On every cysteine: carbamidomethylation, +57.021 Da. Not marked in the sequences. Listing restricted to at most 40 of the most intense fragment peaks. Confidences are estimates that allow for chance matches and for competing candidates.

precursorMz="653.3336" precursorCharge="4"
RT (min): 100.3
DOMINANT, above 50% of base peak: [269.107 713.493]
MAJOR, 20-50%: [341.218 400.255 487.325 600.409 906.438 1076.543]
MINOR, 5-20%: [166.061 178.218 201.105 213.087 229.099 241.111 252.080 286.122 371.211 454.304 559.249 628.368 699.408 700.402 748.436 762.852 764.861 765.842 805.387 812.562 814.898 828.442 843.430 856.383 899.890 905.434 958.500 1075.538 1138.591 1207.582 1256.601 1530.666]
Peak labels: 487.325 y_4 | 600.409 y_5 +I | 713.493 y_6 +L | 812.562 y_7 +V | 269.107 b_2 +MH | 762.852 b_13 2+ | 899.890 b_15 2+ +CN | 241.111 a_2 | 341.218 LIN internal | 454.304 LINL internal
Candidate sequences: {"MHPDLSPHLHTEECNVLINLLK": "90%"}
Mods: only the fixed ones; Calculated mass: 2609.3094 Da; Cleavages seen: 6 of 21; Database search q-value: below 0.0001; Precursor neutral mass: 2609.305 Da
Looks chimeric with: SPGELAWDAAEEAEVPGVK (3+), giving 400.255 y_4 | 628.368 y_6 | 699.408 y_7 | 856.383 b_8

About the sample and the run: Sampled organism(s): Homo sapiens. Sample details: material: retinal pigment epithelium, organelle-enriched fraction; clinical group: early AMD (Minnesota Grading System stage 2). Proteins were subjected to digestion with trypsin. Instrument = Orbitrap Fusion Lumos.